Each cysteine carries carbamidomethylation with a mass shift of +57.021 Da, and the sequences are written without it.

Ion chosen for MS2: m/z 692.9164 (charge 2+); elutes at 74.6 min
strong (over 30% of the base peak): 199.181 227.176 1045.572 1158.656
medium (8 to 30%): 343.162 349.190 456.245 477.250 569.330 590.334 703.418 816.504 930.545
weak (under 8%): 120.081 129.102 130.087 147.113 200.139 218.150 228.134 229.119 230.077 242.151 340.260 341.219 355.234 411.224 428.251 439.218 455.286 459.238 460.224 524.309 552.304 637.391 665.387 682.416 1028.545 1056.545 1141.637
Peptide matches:
* LIIDNILLQMAK (very strong)
Formula: C63H113N15O17S; Precursor mass error: +1.7 ppm; Backbone bonds with an ion: 10 of 11; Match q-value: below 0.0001; From protein: Chaperone SurA (surA, Q7N8V5); Position in protein: 74-85; Taxon: Photorhabdus laumondii; Measured neutral mass: 1383.818 Da; Residues the ladder does not order: none
What each peak is:
- y1-H2O, 129.10
- y1-NH3, 130.09
- y1, 147.11
- a2, 199.18
- y2-H2O, 200.14
- y2, 218.15
- b2, 227.18
- internal NI, 228.13
- internal ID, 229.12
- internal DN, 230.08
- internal LQ, 242.15
- b3, 340.26
- internal NIL, 341.22
- internal IDN, 343.16
- y3, 349.19
- internal LLQ, 355.23
- b4, 455.29
- internal IIDN, 456.25
- y4-H2O, 459.24
- y4-NH3, 460.22
- y4, 477.25
- b5-NH3, 552.30
- b5, 569.33
- y5, 590.33
- b6-NH3, 665.39
- b6, 682.42
- y6, 703.42
- y7, 816.50
- y8, 930.55
- y9-NH3, 1028.55
- y9, 1045.57
- y10-NH3, 1141.64
- y10, 1158.66

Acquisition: The biological source of the sample is Photorhabdus laumondii. Enzyme: trypsin. The instrument in this experiment was Q Exactive.